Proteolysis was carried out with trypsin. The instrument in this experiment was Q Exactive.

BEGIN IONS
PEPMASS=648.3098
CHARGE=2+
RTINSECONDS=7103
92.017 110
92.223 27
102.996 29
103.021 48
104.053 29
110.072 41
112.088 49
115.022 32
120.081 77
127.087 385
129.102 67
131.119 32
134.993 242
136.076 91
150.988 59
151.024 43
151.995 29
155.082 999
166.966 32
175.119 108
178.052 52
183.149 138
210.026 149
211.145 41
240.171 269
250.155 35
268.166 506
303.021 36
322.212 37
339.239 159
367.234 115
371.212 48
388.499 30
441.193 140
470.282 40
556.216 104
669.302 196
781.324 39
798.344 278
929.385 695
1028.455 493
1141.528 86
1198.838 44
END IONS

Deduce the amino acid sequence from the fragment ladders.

The 2+ precursor ion, m/z 648.3098, has neutral mass 1294.605 Da.

y-ion ladder, read starting at the C-terminus, from H2O plus a proton (19.018):
y1 175.119: +156.101 = R
y 441.193: +266.074 = a gap, left open
y 556.216: +115.023 = D
y 669.302: +113.086 = L/I
y 798.344: +129.042 = E
y 929.385: +131.041 = M
y 1028.455: +99.070 = V
y 1141.528: +113.073 = L/I
Remaining mass between the last y ion and MH+: 154.08 = a gap that could be G + P

Here is the b series, read from the N-terminus and starting from a proton (1.007):
b2 155.082: +154.075 = a gap that could be G + P
b3 268.166: +113.084 = L/I
b4 367.234: +99.068 = V

So far the sequence reads [154.075]LVMELD[266.074]R, with masses in place of the unread parts. Read L as L or I.

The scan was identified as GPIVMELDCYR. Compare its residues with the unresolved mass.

- GP: calculated 154.074, observed 154.075
- CY: calculated 266.073, observed 266.074
Calculated mass 1294.605 Da; observed 1294.605 Da.

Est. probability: 99%
Assigned peaks: imm. M 104.05, imm. R-NH3 112.09, a2 127.09, imm. Y 136.08, b2 155.08, y1 175.12, internal PI-CO 183.15, internal PI 211.15, a3 240.17, b3-H2O 250.16, b3 268.17, a4 339.24, b4 367.23, y3 441.19, y4 556.22, y5 669.30, y6-NH3 781.32, y6 798.34, y7 929.39, y8 1028.46, y9 1141.53